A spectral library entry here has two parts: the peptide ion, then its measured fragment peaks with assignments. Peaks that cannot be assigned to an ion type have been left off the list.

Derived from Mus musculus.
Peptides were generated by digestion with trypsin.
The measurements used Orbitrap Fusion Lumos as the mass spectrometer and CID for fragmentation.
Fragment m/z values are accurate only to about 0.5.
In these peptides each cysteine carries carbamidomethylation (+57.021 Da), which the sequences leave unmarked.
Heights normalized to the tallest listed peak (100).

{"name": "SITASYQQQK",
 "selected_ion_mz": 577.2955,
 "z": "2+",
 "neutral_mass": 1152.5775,
 "peak_mz": [201.19, 284.12, 355.17, 373.22, 403.21, 442.35, 460.34, 468.44, 477.43, 513.35, 531.40, 532.50, 533.98, 568.25, 605.35, 623.35, 694.40, 695.34, 751.32, 781.44, 782.36, 852.41, 853.44, 879.43, 953.51, 954.49, 1007.52],
 "h": [6, 6, 20, 6, 17, 6, 6, 19, 86, 46, 14, 6, 7, 100, 6, 6, 21, 7, 7, 38, 11, 18, 6, 6, 33, 12, 8],
 "label": ["b2", "b3-H2O", "b4-H2O", "b4", "y3", "b5-H2O", "b5", "y8-H2O++", "y8++", "y4-H2O", "y4", "y4 isotope", "y9++", "prec-H2O++", "b6-H2O", "b6", "y5", "y5 isotope", "b7", "y6", "y6 isotope", "y7", "y7 isotope", "b8", "y8", "y8 isotope", "b9"]}
ID confidence: very high